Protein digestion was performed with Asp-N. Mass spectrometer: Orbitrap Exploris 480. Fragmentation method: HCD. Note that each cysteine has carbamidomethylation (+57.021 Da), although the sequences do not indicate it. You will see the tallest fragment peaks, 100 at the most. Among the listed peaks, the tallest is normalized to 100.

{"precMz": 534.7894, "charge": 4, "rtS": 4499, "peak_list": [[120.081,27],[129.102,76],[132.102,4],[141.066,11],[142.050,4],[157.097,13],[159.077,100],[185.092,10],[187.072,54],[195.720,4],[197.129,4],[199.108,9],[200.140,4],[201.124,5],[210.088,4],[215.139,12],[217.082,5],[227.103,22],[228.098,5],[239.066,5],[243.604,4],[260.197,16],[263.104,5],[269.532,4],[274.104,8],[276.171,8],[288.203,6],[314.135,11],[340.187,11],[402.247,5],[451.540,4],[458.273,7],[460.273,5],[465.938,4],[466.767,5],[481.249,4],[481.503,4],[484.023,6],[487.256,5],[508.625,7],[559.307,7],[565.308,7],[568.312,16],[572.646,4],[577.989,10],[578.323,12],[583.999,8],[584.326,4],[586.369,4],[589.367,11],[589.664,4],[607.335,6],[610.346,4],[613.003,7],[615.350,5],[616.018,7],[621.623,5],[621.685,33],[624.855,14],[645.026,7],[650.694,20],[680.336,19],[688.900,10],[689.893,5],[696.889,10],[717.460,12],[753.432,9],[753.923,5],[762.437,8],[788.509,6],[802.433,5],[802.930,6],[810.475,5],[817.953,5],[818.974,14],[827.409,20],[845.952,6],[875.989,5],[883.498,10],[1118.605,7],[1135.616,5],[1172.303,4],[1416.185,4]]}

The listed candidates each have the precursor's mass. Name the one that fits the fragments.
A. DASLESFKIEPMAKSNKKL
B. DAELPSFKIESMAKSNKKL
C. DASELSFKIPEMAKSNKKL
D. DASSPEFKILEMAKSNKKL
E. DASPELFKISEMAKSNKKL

Option E. b and y ions with a match: 12 for A, 15 for B, 11 for C, 11 for D and 18 for E.

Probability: 99%
Peak annotations: immonium F at 120.081; y1+ at 132.102; internal-SP-CO at 157.097; a2+ at 159.077; internal-SP at 185.092; b2+ at 187.072; y5+++ at 197.129; internal-PE-CO at 199.108; internal-AK at 200.140; internal-IS at 201.124; internal-SE at 217.082; internal-PE at 227.103; y2+ at 260.197; b3+ at 274.104; internal-FK at 276.171; internal-SPE at 314.135; internal-PEL at 340.187; internal-KSNK at 458.273; y8++ at 460.273; internal-PELF at 487.256; y13+++ at 508.625; y10-H2O++ at 559.307; y10++ at 568.312; y5+ at 589.367; internal-PELFK at 615.350; y16+++ at 621.685; y11++ at 624.855; y17+++ at 650.694; y12++ at 688.900; y6+ at 717.460; y13-H2O++ at 753.432; y13-NH3++ at 753.923; y13++ at 762.437; y14++ at 818.974; y15++ at 883.498; y10+ at 1135.616